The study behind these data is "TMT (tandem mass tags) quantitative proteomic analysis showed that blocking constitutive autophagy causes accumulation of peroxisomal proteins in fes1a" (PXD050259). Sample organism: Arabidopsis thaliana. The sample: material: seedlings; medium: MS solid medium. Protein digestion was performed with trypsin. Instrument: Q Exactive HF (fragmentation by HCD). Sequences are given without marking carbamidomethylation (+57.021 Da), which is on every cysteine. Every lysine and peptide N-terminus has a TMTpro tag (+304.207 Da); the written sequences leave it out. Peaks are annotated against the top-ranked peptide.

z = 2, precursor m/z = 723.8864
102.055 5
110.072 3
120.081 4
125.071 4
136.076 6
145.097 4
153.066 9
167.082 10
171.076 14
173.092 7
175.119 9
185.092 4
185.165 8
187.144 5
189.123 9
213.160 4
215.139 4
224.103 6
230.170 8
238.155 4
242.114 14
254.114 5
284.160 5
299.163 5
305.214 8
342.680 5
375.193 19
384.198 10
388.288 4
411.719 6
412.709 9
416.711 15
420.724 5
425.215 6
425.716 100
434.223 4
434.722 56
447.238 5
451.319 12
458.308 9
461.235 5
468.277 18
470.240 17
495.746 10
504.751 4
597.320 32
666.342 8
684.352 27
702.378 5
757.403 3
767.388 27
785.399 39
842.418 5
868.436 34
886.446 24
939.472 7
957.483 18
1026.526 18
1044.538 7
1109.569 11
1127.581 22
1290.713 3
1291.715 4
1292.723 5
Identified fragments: 189.12 = y2 +VA; 468.28 = b1 +Y; 597.32 = b2 +E; 684.35 = b3 +S; 785.40 = b4 +T; 886.45 = b5 +T; 957.48 = b6 +A; 666.34 = b3-H2O; 767.39 = b4-H2O; 868.44 = b5-H2O; 939.47 = b6-H2O; 757.40 = a4; 102.06 = E immonium; 136.08 = Y immonium; 305.21 = whole tag
Suggested sequence: YESTTASTLVA [99%]
Mods: only the fixed ones | Mass error: +0.6 ppm | Explained intensity: 34%